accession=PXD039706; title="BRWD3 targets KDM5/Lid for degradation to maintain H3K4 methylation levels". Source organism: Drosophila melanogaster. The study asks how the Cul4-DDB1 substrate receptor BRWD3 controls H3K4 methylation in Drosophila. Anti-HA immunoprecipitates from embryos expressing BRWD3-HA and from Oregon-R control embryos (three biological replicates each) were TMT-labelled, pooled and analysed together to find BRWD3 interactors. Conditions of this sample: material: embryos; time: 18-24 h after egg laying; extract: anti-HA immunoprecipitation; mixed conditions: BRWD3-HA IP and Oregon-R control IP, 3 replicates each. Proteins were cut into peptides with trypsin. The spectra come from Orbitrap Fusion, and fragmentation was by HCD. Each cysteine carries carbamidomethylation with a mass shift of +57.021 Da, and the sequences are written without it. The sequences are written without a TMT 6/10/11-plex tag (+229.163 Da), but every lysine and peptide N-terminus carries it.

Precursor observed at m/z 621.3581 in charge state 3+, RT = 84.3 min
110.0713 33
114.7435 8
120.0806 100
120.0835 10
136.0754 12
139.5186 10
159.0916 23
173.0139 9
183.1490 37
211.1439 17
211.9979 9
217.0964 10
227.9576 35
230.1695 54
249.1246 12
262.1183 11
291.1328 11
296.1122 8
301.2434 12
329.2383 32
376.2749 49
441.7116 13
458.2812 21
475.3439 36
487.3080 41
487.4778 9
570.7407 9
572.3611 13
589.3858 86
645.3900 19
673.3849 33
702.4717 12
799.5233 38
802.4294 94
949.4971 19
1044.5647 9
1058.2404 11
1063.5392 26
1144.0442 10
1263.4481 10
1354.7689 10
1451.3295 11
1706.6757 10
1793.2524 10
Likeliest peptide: VASWEFNPLNVK
Certainty: very high
Calculated monoisotopic mass: 1861.0504 Da
Bond coverage: 10 of 11
Protein: V-type proton ATPase catalytic subunit A isoform 2 (Vha68-2, Q27331)
Residues: 128-139
Neutral mass: 1861.052 Da
Matched peaks: {"y1": 376.2749, "y2": 475.3439, "y3": 589.3858, "y4": 702.4717, "y5": 799.5233, "b1": 329.2383, "b3": 487.3080, "b4": 673.3849, "b5": 802.4294, "b6": 949.4971, "b7": 1063.5392, "y3-NH3": 572.3611, "a1": 301.2434, "a4": 645.3900, "int(PL-CO)": 183.1490, "int(PL)": 211.1439, "int(FN)": 262.1183, "immonium F": 120.0806, "immonium W": 159.0916, "whole tag": 230.1695}